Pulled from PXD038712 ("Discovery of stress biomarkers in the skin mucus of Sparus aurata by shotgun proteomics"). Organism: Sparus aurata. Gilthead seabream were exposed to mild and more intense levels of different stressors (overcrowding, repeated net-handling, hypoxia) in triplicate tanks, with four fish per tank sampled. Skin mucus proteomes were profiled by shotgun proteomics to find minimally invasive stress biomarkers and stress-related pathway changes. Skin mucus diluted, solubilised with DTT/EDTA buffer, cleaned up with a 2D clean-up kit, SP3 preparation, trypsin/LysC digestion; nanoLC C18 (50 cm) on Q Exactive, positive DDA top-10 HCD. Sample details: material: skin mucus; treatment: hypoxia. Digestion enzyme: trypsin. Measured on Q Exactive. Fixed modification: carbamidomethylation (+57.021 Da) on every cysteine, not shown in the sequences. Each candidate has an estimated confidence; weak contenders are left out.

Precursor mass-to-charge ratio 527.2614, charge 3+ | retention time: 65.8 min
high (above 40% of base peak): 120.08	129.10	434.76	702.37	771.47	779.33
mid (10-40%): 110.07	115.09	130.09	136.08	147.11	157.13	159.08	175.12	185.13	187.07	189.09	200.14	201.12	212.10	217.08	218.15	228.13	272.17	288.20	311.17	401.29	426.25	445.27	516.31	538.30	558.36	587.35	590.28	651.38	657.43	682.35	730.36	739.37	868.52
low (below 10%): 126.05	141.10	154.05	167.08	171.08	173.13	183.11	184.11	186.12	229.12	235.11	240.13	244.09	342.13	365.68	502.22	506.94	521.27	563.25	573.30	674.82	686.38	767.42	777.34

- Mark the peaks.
  175.12 y1 +R, 288.20 y2 +L, 401.29 y3 +L, 516.31 y4 +D, 587.35 y5 +A, 702.37 y6 +D, 682.35 y11 2+, 217.08 b2 +SE, 502.22 b4 +ER, 779.33 b6 +YN, 189.09 a2, 563.25 int ERYN, 136.08 immonium Y

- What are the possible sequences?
  SEERYNVDADLLR
P(correct): 99%
Other contenders: none in contention
Probable co-eluting peptide: IAPNVINIAK (2+, m/z 526.83): 147.11 y1, 185.13 b2, 218.15 y2, 445.27 y4, 558.36 y5, 657.43 y6, 771.47 y7, 868.52 y8